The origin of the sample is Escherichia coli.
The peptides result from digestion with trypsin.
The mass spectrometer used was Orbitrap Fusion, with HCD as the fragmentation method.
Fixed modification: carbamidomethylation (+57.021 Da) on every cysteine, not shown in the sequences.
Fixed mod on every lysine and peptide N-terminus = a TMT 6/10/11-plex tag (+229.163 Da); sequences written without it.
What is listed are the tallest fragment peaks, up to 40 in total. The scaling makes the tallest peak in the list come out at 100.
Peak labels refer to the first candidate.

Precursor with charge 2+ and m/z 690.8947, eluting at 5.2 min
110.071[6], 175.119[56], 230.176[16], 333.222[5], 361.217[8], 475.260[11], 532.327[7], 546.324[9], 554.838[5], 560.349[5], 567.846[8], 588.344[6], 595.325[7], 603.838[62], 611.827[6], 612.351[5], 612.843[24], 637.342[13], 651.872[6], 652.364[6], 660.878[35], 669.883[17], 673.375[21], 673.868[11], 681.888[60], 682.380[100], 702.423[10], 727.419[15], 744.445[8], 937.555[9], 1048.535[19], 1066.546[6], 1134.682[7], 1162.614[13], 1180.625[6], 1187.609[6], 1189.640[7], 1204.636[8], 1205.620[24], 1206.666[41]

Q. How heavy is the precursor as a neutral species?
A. Computed: 1379.775 Da. Method: (m/z − 1.00728) × 2.

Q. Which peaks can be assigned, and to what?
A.
ion	m/z
precursor-NH3++	682.380
b8++	603.838
precursor-H2O++	681.888
y1	175.119
b8	1206.666
b4-NH3	727.419
y5	637.342
b2	475.260
b6-NH3	937.555
b7++	546.324
b1	361.217
b4	744.445
b8-NH3	1189.640
b8-NH3++	595.325
b3	588.344
imm(H)	110.071
a3	560.349
a1	333.222

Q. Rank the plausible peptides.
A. MNIRPLHDR
Assignment confidence: 0.99

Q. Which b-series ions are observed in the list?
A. b1, b2, b3, b4, b7 and b8.

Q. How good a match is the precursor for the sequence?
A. Error in ppm: +6.5 (calculated m/z 690.8902).

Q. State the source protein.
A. Co-chaperonin GroES (groES, P0A6G1), residues 1 to 9.